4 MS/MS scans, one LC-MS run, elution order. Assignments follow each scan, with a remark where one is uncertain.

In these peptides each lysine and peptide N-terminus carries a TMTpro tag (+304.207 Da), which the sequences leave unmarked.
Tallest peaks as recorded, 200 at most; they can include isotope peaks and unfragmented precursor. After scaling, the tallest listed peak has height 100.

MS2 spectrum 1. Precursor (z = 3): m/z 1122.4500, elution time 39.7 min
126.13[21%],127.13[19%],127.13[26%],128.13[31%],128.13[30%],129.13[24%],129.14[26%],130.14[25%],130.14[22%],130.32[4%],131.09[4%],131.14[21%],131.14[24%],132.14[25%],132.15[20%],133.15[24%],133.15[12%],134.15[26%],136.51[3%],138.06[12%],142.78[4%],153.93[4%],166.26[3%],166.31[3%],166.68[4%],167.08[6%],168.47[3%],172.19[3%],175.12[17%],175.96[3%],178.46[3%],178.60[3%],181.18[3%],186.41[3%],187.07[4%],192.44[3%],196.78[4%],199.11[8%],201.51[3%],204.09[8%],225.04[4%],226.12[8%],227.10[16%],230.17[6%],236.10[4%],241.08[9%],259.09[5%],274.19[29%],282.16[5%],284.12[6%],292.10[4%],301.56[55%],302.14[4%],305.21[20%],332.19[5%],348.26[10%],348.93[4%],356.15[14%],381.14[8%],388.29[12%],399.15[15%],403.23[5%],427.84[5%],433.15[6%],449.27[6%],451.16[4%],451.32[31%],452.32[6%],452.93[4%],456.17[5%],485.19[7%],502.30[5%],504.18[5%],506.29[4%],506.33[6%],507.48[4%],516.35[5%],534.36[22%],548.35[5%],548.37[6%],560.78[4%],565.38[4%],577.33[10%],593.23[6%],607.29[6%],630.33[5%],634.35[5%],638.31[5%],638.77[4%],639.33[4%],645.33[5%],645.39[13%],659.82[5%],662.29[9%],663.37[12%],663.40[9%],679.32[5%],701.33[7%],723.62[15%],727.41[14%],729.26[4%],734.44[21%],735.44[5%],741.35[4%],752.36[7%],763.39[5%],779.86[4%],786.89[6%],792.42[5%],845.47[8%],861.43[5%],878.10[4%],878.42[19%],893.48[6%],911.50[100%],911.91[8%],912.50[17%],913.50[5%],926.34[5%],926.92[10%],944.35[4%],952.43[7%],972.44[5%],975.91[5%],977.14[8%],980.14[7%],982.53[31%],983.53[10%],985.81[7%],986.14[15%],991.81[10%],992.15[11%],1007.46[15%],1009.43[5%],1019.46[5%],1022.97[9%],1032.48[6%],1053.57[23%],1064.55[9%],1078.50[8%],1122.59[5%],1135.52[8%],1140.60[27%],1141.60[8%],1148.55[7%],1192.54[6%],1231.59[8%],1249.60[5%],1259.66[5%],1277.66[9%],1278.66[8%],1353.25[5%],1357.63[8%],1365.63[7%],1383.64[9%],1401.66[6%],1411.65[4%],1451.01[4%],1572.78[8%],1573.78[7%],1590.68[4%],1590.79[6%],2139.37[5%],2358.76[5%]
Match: SRDES[+79.9663]ASETS[+79.9663]T[+79.9663]PS[+79.9663]EHSAAPSPQVEVR
ID confidence: 30%
Other possibilities: SRDES[+79.9663]ASETS[+79.9663]T[+79.9663]PSEHS[+79.9663]AAPSPQVEVR (15%); SRDESAS[+79.9663]ETS[+79.9663]T[+79.9663]PS[+79.9663]EHSAAPSPQVEVR (15%); SRDESAS[+79.9663]ETS[+79.9663]T[+79.9663]PSEHS[+79.9663]AAPSPQVEVR (10%)
Neutral mass: 3364.328 Da
Fragment annotation (first sequence): 175.12 [y1 +R]; 274.19 [y2 +V]; 403.23 [y3 +E]; 502.30 [y4 +V]; 727.41 [y6 +PQ]; 911.50 [y8 +PS]; 982.53 [y9 +A]; 1053.57 [y10 +A]; 1140.60 [y11 +S]; 1277.66 [y12 +H]; 639.33 [y12++]; 548.35 [b2 +SR]; 663.37 [b3 +D]; 332.19 [b3++]; 792.42 [b4 +E]; 893.48 [y8-H2O]; 1259.66 [y12-H2O]; 630.33 [y12-H2O++]; 1572.78 [y15-H3PO4]; 786.89 [y15-H3PO4++]; 861.43 [b5-H3PO4]; 1148.55 [b8-H3PO4]; 1249.60 [b9-H3PO4]; 638.31 [int PSPQVE]; 305.21 [tag ion]; 126.13 [reporter]; 127.13 [reporter]; 127.13 [reporter]; 128.13 [reporter]; 128.13 [reporter]; 129.13 [reporter]; 129.14 [reporter]; 130.14 [reporter]; 130.14 [reporter]; 131.14 [reporter]; 131.14 [reporter]; 132.14 [reporter]; 132.15 [reporter]; 133.15 [reporter]; 133.15 [reporter]; 134.15 [reporter]; 912.50 [y8 iso1]; 913.50 [y8 iso2]; 983.53 [y9 iso1]; 1141.60 [y11 iso1]; 1278.66 [y12 iso1]; 1573.78 [y15-H3PO4 iso1]

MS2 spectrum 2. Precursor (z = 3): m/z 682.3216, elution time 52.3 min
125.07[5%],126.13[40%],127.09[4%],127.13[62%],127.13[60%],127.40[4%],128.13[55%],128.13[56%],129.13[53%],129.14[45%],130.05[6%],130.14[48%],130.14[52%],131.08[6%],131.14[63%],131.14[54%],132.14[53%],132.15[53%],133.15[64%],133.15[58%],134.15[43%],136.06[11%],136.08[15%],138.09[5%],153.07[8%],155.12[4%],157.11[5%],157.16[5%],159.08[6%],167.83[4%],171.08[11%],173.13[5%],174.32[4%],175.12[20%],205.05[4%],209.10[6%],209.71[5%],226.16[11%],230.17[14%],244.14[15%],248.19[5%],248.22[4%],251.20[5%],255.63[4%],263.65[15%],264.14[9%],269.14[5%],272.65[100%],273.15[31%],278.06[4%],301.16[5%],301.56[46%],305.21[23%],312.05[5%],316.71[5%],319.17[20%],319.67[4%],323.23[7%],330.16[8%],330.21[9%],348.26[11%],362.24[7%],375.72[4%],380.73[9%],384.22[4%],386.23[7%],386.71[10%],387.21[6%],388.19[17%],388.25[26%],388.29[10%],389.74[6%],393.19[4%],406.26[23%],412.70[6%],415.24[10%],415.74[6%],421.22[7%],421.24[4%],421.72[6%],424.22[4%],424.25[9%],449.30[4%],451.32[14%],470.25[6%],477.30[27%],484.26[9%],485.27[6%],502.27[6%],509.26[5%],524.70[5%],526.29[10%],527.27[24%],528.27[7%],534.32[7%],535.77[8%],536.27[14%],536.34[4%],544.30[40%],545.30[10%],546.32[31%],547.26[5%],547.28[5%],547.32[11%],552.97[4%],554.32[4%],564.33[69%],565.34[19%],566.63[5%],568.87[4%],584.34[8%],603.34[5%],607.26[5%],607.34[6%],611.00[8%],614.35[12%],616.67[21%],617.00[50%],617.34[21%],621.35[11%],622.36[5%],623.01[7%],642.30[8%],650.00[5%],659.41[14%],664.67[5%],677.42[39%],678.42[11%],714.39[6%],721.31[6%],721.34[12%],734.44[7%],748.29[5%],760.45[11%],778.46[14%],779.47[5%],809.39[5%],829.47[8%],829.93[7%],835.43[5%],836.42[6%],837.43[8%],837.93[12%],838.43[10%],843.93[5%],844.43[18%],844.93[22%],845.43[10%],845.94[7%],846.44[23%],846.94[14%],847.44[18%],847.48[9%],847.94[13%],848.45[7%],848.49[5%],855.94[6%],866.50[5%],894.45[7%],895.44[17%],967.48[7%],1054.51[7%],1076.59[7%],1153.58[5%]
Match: TASLTS[+79.9663]AASIDGSRS[+79.9663]R via the M+1 peak
ID confidence: 40%
Other possibilities: TASLTSAAS[+79.9663]IDGSRS[+79.9663]R via the M+1 peak (30%); TASLTS[+79.9663]AASIDGS[+79.9663]RSR via the M+1 peak (10%); TASLTSAAS[+79.9663]IDGS[+79.9663]RSR via the M+1 peak (5%)
Taxon: Mus musculus | Neutral mass: 2043.943 Da (M+1 peak)
Fragment annotation (first sequence): 175.12 [y1 +R]; 406.26 [b1 +T]; 477.30 [b2 +A]; 564.33 [b3 +S]; 677.42 [b4 +L]; 778.46 [b5 +T]; 157.11 [y1-H2O]; 244.14 [y2-H3PO4]; 544.30 [y5-H3PO4]; 272.65 [y5-H3PO4++]; 330.16 [y6-H3PO4++]; 386.71 [y7-H3PO4++]; 546.32 [b3-H2O]; 659.41 [b4-H2O]; 760.45 [b5-H2O]; 847.48 [b6-H3PO4]; 1076.59 [b9-H3PO4]; 449.30 [a2]; 536.34 [a3]; 301.16 [int GSR]; 305.21 [tag ion]; 126.13 [reporter]; 127.13 [reporter]; 127.13 [reporter]; 128.13 [reporter]; 128.13 [reporter]; 129.13 [reporter]; 129.14 [reporter]; 130.14 [reporter]; 130.14 [reporter]; 131.14 [reporter]; 131.14 [reporter]; 132.14 [reporter]; 132.15 [reporter]; 133.15 [reporter]; 133.15 [reporter]; 134.15 [reporter]; 273.15 [y5-H3PO4++ iso1]; 387.21 [y7-H3PO4++ iso1]; 545.30 [y5-H3PO4 iso1]; 547.32 [b3-H2O iso1]; 565.34 [b3 iso1]; 678.42 [b4 iso1]; 779.47 [b5 iso1]; 848.49 [b6-H3PO4 iso1]

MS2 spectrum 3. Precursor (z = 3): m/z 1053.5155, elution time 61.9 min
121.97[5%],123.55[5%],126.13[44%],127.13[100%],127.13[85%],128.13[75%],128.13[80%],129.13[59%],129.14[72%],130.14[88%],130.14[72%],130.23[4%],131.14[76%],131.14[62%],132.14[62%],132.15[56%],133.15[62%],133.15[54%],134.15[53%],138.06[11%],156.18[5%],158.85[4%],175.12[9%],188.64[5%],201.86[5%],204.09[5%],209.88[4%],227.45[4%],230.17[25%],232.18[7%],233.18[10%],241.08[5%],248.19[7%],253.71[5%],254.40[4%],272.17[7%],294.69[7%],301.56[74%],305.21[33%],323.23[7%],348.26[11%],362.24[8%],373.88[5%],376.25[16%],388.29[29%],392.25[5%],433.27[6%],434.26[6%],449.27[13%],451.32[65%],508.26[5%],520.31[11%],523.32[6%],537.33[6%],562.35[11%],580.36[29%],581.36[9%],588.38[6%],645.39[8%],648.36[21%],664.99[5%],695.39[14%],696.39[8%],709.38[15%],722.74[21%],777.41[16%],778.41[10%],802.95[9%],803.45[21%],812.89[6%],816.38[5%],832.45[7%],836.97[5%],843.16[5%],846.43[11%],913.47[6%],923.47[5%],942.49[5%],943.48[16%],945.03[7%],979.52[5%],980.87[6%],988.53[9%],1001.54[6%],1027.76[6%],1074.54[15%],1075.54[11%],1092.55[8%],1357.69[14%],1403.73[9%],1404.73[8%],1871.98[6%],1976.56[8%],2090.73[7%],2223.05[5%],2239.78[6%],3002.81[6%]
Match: GSAQESLDT[+79.9663]IS[+79.9663]PKN[+0.9840]QHDEK via the M+1 peak
ID confidence: 80%
Other possibilities: none close
Neutral mass: 3157.525 Da (M+1 peak)
Fragment annotation: 451.32 [y1 +K]; 580.36 [y2 +E]; 695.39 [y3 +D]; 832.45 [y4 +H]; 802.95 [y8++]; 362.24 [b1 +G]; 449.27 [b2 +S]; 520.31 [b3 +A]; 648.36 [b4 +Q]; 777.41 [b5 +E]; 1092.55 [b8 +SLD]; 562.35 [y2-H2O]; 942.49 [y5-H2O]; 943.48 [y5-NH3]; 846.43 [b6-H2O]; 1074.54 [b8-H2O]; 645.39 [int PKN[+0.9840]]; 305.21 [tag ion]; 126.13 [reporter]; 127.13 [reporter]; 127.13 [reporter]; 128.13 [reporter]; 128.13 [reporter]; 129.13 [reporter]; 129.14 [reporter]; 130.14 [reporter]; 130.14 [reporter]; 131.14 [reporter]; 131.14 [reporter]; 132.14 [reporter]; 132.15 [reporter]; 133.15 [reporter]; 133.15 [reporter]; 134.15 [reporter]; 581.36 [y2 iso1]; 696.39 [y3 iso1]; 778.41 [b5 iso1]; 803.45 [y8++ iso1]; 1075.54 [b8-H2O iso1]

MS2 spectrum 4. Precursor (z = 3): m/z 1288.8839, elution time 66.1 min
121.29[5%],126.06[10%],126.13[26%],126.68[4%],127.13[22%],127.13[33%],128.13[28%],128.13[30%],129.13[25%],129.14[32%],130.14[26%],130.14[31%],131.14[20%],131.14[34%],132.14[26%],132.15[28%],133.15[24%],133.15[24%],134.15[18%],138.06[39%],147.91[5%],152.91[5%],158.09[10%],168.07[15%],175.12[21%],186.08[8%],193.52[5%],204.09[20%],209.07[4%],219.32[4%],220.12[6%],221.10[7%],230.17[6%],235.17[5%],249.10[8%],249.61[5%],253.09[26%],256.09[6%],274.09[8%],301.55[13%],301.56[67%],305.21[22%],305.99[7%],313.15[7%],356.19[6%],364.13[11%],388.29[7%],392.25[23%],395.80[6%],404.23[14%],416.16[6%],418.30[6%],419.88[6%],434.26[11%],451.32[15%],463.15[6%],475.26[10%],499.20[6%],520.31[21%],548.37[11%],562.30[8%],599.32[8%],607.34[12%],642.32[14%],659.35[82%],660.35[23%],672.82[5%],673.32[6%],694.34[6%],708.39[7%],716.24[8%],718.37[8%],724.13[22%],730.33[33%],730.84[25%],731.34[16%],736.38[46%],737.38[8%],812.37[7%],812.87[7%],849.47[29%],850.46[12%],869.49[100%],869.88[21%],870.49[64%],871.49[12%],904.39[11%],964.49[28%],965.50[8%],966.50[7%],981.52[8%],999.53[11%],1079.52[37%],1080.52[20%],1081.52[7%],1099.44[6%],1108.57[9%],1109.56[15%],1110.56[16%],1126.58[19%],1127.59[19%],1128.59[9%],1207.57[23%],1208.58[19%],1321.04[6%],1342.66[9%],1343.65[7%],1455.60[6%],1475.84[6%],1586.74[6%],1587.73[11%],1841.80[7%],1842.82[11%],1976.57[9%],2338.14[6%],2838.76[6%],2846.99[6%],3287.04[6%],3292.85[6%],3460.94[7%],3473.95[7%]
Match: SQSELDDQHDY[+79.9663]DSVASDEDTDQEPLPSAGATR via the M+2 peak
ID confidence: 40%
Other possibilities: SQSELDDQHDYDSVAS[+79.9663]DEDTDQEPLPSAGATR via the M+2 peak (30%); SQSELDDQHDYDS[+79.9663]VASDEDTDQEPLPSAGATR via the M+2 peak (30%)
Taxon: Mus musculus | Neutral mass: 3863.630 Da (M+2 peak)
Fragment annotation (first sequence): 175.12 [y1 +R]; 404.23 [y4 +GAT]; 475.26 [y5 +A]; 562.30 [y6 +S]; 659.35 [y7 +P]; 869.49 [y9 +PL]; 1126.58 [y11 +QE]; 1342.66 [y13 +TD]; 1586.74 [y15 +ED]; 392.25 [b1 +S]; 520.31 [b2 +Q]; 607.34 [b3 +S]; 736.38 [b4 +E]; 849.47 [b5 +L]; 964.49 [b6 +D]; 1079.52 [b7 +D]; 1207.57 [b8 +Q]; 672.82 [b9++ +H]; 730.33 [b10++ +D]; 158.09 [y1-NH3]; 642.32 [y7-NH3]; 1108.57 [y11-H2O]; 1109.56 [y11-NH3]; 1841.80 [y18-H2O]; 718.37 [b4-H2O]; 708.39 [a4]; 253.09 [int HD]; 313.15 [int PSAG]; 305.21 [tag ion]; 126.13 [reporter]; 127.13 [reporter]; 127.13 [reporter]; 128.13 [reporter]; 128.13 [reporter]; 129.13 [reporter]; 129.14 [reporter]; 130.14 [reporter]; 130.14 [reporter]; 131.14 [reporter]; 131.14 [reporter]; 132.14 [reporter]; 132.15 [reporter]; 133.15 [reporter]; 133.15 [reporter]; 134.15 [reporter]; 660.35 [y7 iso1]; 673.32 [b9++ iso1]; 730.84 [b10++ iso1]; 731.34 [b10++ iso2]; 737.38 [b4 iso1]; 850.46 [b5 iso1]; 870.49 [y9 iso1]; 871.49 [y9 iso2]; 965.50 [b6 iso1]; 966.50 [b6 iso2]; 1080.52 [b7 iso1]; 1081.52 [b7 iso2]; 1110.56 [y11-NH3 iso1]; 1127.59 [y11 iso1]; 1128.59 [y11 iso2]; 1208.58 [b8 iso1]; 1343.65 [y13 iso1]; 1587.73 [y15 iso1]

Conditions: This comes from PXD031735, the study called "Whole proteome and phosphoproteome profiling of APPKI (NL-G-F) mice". The sample material stems from Mus musculus. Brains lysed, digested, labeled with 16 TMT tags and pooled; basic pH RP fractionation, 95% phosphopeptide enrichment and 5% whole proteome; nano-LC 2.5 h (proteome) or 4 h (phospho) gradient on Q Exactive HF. Sample conditions: material: brain. The peptides come from proteins digested with trypsin. Instrument: Q Exactive HF; fragmentation: HCD.